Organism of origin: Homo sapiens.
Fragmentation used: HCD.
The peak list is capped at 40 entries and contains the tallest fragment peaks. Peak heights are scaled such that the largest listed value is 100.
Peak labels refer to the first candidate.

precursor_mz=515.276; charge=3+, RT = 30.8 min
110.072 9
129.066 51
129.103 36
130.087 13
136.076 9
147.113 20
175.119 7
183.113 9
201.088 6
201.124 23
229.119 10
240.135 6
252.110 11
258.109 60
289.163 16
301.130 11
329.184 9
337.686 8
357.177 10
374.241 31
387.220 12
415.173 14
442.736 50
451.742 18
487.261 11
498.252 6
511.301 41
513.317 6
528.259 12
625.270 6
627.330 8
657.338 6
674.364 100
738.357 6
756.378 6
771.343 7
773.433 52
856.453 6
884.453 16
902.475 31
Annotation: y1 +K (147.113), y3 +NL (374.241), y4 +H (511.301), y5 +Y (674.364), y5++ (337.686), y6 +V (773.433), y6++ (387.220), y7 +E (902.475), y7++ (451.742), y8++ +A (487.261), y1-H2O (129.103), y1-NH3 (130.087), y5-NH3 (657.338), y7-H2O++ (442.736), internal GA (129.066), internal AE (201.088), internal EV-CO (201.124), internal EV (229.119), internal HN (252.110), internal GAE (258.109), internal YH (301.130), internal GAEV (357.177), internal YHN (415.173), internal YHNL (528.259), imm(H) (110.072), imm(Y) (136.076)
Leading candidate: (+42.01)-AMRIGAEVYHNLK
Posterior probability: 99%
Mods: acetylation on the N-terminus | Theoretical neutral mass: 1542.7977 Da | Cleavages seen: 7 of 12 | Order taken from the database: A1-G5, N11-L12